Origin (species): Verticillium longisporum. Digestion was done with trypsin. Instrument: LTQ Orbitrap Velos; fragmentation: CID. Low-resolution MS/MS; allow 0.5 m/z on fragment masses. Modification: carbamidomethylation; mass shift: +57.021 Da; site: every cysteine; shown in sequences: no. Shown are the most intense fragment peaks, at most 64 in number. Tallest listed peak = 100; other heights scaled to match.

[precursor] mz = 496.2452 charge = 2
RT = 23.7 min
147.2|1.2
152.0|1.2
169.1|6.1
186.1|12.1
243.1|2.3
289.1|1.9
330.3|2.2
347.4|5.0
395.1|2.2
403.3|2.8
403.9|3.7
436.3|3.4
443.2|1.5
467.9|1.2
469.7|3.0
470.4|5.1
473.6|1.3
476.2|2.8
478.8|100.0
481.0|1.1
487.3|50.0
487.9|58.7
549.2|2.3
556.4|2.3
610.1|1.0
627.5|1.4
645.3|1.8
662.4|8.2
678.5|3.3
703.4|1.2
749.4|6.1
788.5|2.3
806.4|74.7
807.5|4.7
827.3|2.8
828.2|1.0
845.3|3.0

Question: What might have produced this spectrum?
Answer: GQGSWESIK - 99%

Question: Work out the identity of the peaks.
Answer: {"y(7)": 806.4, "prec-H2O++": 487.3, "b(2)": 186.1, "y(5)": 662.4, "y(6)": 749.4, "b(2)-NH3": 169.1, "y(3)": 347.4, "y(7) isotope": 807.5, "y(7)++": 403.9, "b(8)": 845.3, "y(4)": 476.2, "b(3)": 243.1, "y(7)-H2O": 788.5}

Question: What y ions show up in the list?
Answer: y3, y4, y5, y6 and y7.